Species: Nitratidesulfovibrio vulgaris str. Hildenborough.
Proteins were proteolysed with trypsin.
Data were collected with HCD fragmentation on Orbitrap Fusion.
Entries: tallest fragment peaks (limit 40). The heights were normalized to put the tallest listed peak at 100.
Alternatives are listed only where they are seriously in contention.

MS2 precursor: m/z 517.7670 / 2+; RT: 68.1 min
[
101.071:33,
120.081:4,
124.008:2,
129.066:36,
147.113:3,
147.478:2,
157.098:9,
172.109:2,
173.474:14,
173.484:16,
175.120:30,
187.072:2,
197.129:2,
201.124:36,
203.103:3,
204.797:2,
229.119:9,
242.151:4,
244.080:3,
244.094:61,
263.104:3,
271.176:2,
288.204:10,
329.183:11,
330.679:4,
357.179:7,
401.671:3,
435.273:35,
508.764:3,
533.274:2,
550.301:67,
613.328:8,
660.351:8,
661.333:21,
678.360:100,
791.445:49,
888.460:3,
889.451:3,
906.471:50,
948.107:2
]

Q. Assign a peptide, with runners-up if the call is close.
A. GADLQDFLR - secure, 99%

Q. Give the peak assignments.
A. 101.071 -> a2 | 120.081 -> imm(F) | 129.066 -> b2 | 175.120 -> y1 | 187.072 -> int. AD | 201.124 -> int. DL-CO | 229.119 -> int. DL | 242.151 -> int. LQ | 244.094 -> b3 | 263.104 -> int. DF | 271.176 -> y2-NH3 | 288.204 -> y2 | 329.183 -> a4 | 330.679 -> y5-H2O++ | 357.179 -> b4 | 435.273 -> y3 | 508.764 -> p-H2O++ | 533.274 -> y4-NH3 | 550.301 -> y4 | 660.351 -> y5-H2O | 661.333 -> y5-NH3 | 678.360 -> y5 | 791.445 -> y6 | 888.460 -> y7-H2O | 889.451 -> y7-NH3 | 906.471 -> y7

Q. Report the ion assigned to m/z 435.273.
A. The peak at m/z 435.273 belongs to y3, i.e. the last 3 residues (FLR), charge 1+.

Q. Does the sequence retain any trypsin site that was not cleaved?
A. Missed cleavages: none.